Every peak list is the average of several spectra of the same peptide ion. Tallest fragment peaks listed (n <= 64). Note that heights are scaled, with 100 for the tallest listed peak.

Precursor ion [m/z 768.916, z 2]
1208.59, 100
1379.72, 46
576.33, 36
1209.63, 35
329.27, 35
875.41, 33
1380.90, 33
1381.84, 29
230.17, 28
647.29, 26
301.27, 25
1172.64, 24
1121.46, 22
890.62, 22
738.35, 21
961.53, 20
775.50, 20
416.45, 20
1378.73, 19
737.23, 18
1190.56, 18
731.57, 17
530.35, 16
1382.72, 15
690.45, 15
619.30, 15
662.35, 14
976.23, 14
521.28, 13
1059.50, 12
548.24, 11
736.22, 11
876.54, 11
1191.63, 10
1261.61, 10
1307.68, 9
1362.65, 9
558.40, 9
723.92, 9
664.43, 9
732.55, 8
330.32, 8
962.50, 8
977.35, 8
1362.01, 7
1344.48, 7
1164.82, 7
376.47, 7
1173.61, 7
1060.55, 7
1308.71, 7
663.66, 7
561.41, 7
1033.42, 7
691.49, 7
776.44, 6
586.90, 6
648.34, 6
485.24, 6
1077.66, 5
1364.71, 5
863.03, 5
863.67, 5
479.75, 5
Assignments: 662.35 (y6), 775.50 (y7 +I), 890.62 (y8 +D), 961.53 (y9 +A), 1121.46 (y10 +C(+57.02)), 1208.59 (y11 +S), 329.27 (b1 +(+229.16)-V), 416.45 (b2 +S), 576.33 (b3 +C(+57.02)), 647.29 (b4 +A), 875.41 (b6 +DI), 1077.66 (b8 +TT), 1261.61 (b10 +LA), 1362.65 (b11 +T), 558.40 (b3-18), 1059.50 (b8-18), 1172.64 (b9-18), 301.27 (a1), 548.24 (a3), 619.30 (a4), 1190.56 (b9 or y11-18), 648.34 (b4 M+1), 776.44 (y7 M+1), 876.54 (b6 M+1), 962.50 (y9 M+1), 1209.63 (y11 M+1)
Best candidate: (+229.16)-VSC(+57.02)ADITTLATR
Confidence: 99%
Mods: a TMT 6/10/11-plex tag on the N-terminus and carbamidomethylation on C3 | Calculated mass: 1535.8180 Da | Share of listed intensity explained: 54% | Order taken from the database: L9-A10

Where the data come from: This one is from Zea mays. Spectra were acquired by CID fragmentation. The fragment scans are low resolution (about ±0.5 m/z).